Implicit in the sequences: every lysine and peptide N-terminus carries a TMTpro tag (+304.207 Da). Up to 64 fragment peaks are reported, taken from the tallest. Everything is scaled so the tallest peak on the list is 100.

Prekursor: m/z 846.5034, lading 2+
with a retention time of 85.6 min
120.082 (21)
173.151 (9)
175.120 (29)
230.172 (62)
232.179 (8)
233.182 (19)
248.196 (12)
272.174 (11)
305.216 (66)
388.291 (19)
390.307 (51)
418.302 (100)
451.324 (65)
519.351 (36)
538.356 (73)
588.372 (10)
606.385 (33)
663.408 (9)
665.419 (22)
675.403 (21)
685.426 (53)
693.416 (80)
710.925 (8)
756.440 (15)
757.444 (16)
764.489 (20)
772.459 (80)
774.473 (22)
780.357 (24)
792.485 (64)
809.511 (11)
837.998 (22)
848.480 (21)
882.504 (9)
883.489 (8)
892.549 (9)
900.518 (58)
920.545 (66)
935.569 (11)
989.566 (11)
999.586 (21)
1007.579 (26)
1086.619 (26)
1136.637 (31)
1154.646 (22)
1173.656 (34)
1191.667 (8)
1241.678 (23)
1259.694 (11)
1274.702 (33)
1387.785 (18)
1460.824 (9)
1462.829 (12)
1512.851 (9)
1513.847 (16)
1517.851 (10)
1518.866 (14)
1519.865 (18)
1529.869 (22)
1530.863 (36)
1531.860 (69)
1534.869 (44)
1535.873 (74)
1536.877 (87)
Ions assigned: 120.082 [immonium F], 305.216 [cleaved tag], 390.307 [a1], 418.302 [b1], 451.324 [y1], 519.351 [b2], 538.356 [y2], 588.372 [b3-H2O], 606.385 [b3], 665.419 [a4], 675.403 [b4-H2O], 685.426 [y3], 693.416 [b4], 764.489 [a5], 772.459 [y4], 774.473 [b5-H2O], 792.485 [b5], 882.504 [y5-H2O], 883.489 [y5-NH3], 892.549 [a6], 900.518 [y5], 920.545 [b6], 989.566 [b7-H2O], 999.586 [y6], 1007.579 [b7], 1086.619 [y7], 1136.637 [b8-H2O], 1154.646 [b8], 1173.656 [y8], 1241.678 [b9], 1274.702 [y9]
Peptide call: LTSSVQSFSK (confidence 99%)
Mods: only the fixed ones | Chemical formula: C63[13C]14H128N14[15N]4O23 | Monoisotopic mass: 1690.9751 Da | Error: +10.1 ppm | Share of listed intensity explained: 61% | Measured neutral mass: 1690.992 Da | Order not fixed by the main ion series: none

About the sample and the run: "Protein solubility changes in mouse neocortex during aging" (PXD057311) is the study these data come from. The specimen is from Mus musculus. Protease: trypsin. Which instrument and fragmentation? Orbitrap Exploris 480 and HCD.